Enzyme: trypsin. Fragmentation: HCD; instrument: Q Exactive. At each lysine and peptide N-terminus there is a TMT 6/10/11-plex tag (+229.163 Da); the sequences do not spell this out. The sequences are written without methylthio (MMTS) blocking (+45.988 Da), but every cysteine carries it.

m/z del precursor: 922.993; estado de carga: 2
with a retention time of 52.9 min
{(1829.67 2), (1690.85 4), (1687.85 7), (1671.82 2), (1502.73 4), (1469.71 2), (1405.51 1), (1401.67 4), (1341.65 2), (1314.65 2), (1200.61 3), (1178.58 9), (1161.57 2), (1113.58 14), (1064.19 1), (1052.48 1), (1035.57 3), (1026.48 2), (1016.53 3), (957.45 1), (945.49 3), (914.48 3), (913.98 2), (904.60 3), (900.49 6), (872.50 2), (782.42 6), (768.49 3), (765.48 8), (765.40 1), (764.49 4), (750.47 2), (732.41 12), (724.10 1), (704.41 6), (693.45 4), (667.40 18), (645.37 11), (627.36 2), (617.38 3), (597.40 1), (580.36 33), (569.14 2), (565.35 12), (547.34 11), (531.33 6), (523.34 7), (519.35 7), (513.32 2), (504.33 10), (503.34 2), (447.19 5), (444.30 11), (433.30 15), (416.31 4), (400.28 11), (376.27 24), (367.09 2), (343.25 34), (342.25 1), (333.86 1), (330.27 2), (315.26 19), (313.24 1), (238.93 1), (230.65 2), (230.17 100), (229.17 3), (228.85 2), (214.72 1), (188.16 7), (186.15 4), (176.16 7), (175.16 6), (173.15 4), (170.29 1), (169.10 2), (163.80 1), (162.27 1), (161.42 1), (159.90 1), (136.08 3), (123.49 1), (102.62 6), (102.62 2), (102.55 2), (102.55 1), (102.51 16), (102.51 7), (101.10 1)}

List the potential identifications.
* LTSNSPAYDYAGK (99%)

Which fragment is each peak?
mz,ion
136.08,immonium Y
169.10,internal-PA
230.17,tag ion
315.26,a1+
343.25,b1+
376.27,y1+
416.31,a2+
433.30,y2+
444.30,b2+
447.19,internal-PAYD
503.34,a3+
504.33,y3+
513.32,b3-H2O+
531.33,b3+
617.38,a4+
627.36,b4-H2O+
645.37,b4+
667.40,y4+
704.41,a5+
732.41,b5+
765.40,y5-NH3+
782.42,y5+
872.50,a7+
900.49,b7+
913.98,prec-H2O++
914.48,prec-NH3++
945.49,y6+
1016.53,y7+
1113.58,y8+
1161.57,b9-NH3+
1178.58,b9+
1200.61,y9+
1314.65,y10+
1341.65,b10+
1401.67,y11+
1469.71,b12+
1502.73,y12+

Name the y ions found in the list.
y1, y2, y3, y4, y5, y6, y7, y8, y9, y10, y11 and y12.

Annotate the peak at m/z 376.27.
The peak at m/z 376.27 comes from y1+, that is, the last residue (K), charge 1+.

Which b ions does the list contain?
b1, b2, b3, b4, b5, b7, b9, b10 and b12.

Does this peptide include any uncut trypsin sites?
Count: 0.